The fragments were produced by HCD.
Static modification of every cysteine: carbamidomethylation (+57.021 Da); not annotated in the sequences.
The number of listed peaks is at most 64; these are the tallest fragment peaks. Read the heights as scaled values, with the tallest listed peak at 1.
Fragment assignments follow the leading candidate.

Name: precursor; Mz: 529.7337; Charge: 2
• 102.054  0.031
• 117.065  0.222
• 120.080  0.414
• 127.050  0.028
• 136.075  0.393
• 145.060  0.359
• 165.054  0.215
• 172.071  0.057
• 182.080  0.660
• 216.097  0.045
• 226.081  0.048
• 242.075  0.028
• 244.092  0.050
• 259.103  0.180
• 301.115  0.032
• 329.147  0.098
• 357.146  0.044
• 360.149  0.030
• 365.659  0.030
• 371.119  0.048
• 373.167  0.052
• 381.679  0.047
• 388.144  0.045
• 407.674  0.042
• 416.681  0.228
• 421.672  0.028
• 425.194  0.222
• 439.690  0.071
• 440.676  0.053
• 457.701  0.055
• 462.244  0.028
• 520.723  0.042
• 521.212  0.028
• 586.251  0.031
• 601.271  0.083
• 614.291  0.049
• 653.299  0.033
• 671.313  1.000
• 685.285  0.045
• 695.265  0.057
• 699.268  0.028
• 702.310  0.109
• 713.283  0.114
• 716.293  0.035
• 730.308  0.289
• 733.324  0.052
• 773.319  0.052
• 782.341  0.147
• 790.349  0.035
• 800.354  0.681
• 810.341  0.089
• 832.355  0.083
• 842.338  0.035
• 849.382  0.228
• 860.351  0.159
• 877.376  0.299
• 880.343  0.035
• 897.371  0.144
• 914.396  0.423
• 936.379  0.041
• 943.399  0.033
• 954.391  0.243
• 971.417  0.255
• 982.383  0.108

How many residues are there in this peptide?
Residue count: 9.

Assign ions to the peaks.
- y1, 182.080
- y2, 329.147
- y4, 614.291
- y5, 671.313
- y6, 800.354
- y7, 914.396
- y7^2+, 457.701
- y8, 971.417
- b2, 145.060
- b3, 259.103
- b4, 388.144
- b6, 601.271
- b7, 730.308
- b7^2+, 365.659
- b8, 877.376
- y5-H2O, 653.299
- y6-H2O, 782.341
- y7-NH3, 897.371
- y8-NH3, 954.391
- b2-H2O, 127.050
- b3-NH3, 242.075
- b4-NH3, 371.119
- b7-NH3, 713.283
- b7-NH3^2+, 357.146
- b8-NH3, 860.351
- a2, 117.065
- a4, 360.149
- a7, 702.310
- a8, 849.382
- prec-H2O^2+, 520.723
- prec-NH3^2+, 521.212
- int(GN), 172.071
- int(NE-CO), 216.097
- int(NE-H2O), 226.081
- int(NE), 244.092
- int(GNE), 301.115
- imm(E), 102.054
- imm(F), 120.080
- imm(Y), 136.075

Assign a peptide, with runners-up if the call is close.
SGNEGREFY (prob. 0.90)

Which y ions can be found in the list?
y1, y2, y4, y5, y6, y7 and y8.

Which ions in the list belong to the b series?
b2, b3, b4, b6, b7 and b8.